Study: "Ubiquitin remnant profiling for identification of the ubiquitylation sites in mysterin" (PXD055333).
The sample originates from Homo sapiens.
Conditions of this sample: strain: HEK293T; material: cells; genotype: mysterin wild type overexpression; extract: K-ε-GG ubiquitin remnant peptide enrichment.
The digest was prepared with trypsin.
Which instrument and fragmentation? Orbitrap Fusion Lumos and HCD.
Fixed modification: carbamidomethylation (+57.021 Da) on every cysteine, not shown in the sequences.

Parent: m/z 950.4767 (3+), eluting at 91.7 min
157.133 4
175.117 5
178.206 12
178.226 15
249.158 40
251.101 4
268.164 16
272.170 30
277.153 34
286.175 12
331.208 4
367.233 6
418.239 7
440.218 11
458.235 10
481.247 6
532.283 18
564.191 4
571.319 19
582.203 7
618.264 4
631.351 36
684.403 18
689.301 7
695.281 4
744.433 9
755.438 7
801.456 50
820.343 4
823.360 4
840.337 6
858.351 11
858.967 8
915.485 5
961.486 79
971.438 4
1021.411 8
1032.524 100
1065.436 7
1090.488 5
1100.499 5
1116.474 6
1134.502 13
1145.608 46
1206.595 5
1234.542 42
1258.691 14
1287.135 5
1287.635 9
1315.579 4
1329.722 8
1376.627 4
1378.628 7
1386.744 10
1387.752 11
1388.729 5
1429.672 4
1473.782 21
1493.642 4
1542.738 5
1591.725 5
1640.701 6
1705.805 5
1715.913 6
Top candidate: YLYSSEDYIK(gg)SGALLACGIVNSGVR
Reliability: 99%
Modifications: a diglycine remnant of ubiquitin on K10
Chemical formula: C125H197N33O41S
Theoretical neutral mass: 2848.4065 Da
Intensity explained: 66%
Bonds covered: 19 of 24
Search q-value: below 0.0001
Explained peaks: 175.117 = y1, 249.158 = a2, 251.101 = YS internal, 277.153 = b2, 331.208 = y3, 418.239 = y4, 440.218 = b3, 458.235 = K(gg)SGA internal, 481.247 = y9++, 532.283 = y5, 631.351 = y6, 744.433 = y7, 801.456 = y8, 840.337 = b7-H2O, 858.351 = b7, 961.486 = y9, 1021.411 = b8, 1032.524 = y10, 1134.502 = b9, 1145.608 = y11, 1258.691 = y12, 1287.135 = y23++, 1287.635 = y23++ M+1, 1329.722 = y13, 1376.627 = b10, 1386.744 = y14, 1387.752 = y14 M+1, 1473.782 = y15, 1591.725 = b13, 1715.913 = y16